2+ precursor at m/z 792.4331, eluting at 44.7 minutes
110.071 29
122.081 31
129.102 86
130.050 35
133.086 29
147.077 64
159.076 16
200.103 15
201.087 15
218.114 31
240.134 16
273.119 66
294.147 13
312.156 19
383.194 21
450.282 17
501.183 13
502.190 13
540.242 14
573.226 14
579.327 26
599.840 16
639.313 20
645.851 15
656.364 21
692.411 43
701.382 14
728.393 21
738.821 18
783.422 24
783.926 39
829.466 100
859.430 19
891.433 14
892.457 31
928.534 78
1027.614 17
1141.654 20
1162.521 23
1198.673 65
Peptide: TGNLGNVVHIERFK
P(correct): 99%
Molecular formula: C70H114N22O20
Calculated monoisotopic mass: 1582.8580 Da
Precursor error: -4.0 ppm
Intensity explained: 61%
Source protein: Ribosomal protein eL22-like (RPL22L1, Q6P5R6)
Location: 48-61
Species: Homo sapiens
Stretches of unproven order: T1-G2, F13-K14
Labelled peaks:
ion	m/z
imm(H)	110.071
y1-18	129.102
b2	159.076
b3	273.119
y3	450.282
b6-17	540.242
y4	579.327
y10^2	599.840
b7-17	639.313
b12^2	645.851
y5	692.411
prec-18^2	783.422
prec-17^2	783.926
y6	829.466
b9	892.457
y7	928.534
y8	1027.614
y9	1141.654
y10	1198.673

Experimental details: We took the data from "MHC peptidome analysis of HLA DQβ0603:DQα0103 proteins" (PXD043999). The sample was sourced from Homo sapiens. HLA class II DQB1*06:03:DQA1*01:03 proteins were purified from two EBV-transformed B cell lines and their bound peptides were identified by LC-MS/MS. The question is which HLA class I derived peptides are presented, in a line strongly reactive to a patient serum versus a weakly reactive one. Enzyme field: none; sample not digested. Acquisition details: instrument Q Exactive, fragmentation HCD.